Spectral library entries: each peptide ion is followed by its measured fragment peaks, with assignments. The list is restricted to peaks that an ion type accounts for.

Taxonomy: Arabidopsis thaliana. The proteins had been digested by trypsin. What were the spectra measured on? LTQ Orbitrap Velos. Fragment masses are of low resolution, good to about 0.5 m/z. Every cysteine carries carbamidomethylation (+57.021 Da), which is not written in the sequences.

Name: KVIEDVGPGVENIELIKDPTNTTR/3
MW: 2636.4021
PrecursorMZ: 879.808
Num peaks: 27
466.84 8 y8++
470.37 7 b4
491.23 8 y4
567.39 9 b5-H2O
585.29 7 b5
684.31 29 b6
685.45 11 b6 13C
689.34 100 y6
690.41 20 y6 13C
797.08 10 b15++
804.34 39 y7
805.47 17 y7 13C
932.56 29 y8
949.15 70 y17++
975.19 70 b18++
977.77 93 y18++
1027.12 61 y19++
1045.57 15 y9
1046.46 10 y9 13C
1084.77 29 y20++
1149.35 35 y21++
1158.63 10 y10
1205.82 62 y22++
1255.58 16 y23++
1287.68 8 y11
1288.75 6 y11 13C
1479.83 7 b14
Certainty: very high